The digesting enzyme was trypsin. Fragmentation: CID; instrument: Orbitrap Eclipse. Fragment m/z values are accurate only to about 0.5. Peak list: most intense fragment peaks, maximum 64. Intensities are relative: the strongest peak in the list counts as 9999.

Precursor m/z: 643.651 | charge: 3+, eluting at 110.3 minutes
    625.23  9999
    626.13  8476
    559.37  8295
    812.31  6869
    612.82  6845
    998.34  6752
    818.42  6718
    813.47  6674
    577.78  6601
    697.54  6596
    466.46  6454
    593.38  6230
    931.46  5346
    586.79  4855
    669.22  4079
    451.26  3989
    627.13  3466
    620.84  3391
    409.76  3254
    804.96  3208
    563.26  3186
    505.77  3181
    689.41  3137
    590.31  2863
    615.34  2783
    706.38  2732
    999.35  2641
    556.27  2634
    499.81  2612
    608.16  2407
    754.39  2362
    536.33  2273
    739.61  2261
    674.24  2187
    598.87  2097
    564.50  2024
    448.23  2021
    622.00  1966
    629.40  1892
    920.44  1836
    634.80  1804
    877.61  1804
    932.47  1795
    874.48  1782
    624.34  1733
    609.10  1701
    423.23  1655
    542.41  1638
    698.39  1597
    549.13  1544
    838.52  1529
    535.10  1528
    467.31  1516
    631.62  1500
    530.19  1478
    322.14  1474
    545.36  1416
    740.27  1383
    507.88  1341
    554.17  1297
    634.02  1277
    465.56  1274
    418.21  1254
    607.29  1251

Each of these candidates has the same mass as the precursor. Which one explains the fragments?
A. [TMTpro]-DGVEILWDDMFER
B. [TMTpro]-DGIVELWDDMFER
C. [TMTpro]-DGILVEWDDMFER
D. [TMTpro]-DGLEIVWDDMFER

B = [TMTpro]-DGIVELWDDMFER. In terms of matched b and y ions, the counts are 9 for A, 11 for B, 8 for C and 8 for D.

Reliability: 0.99
Explained peaks: 559.37: b7++, 812.31: y6, 998.34: y7, 818.42: b5, 466.46: b6++, 931.46: b6, 451.26: y3, 620.84: y9++, 689.41: b4, 590.31: b3, 999.35: y7 M+1, 556.27: y8++, 499.81: y7++, 674.24: b9++, 932.47: b6 M+1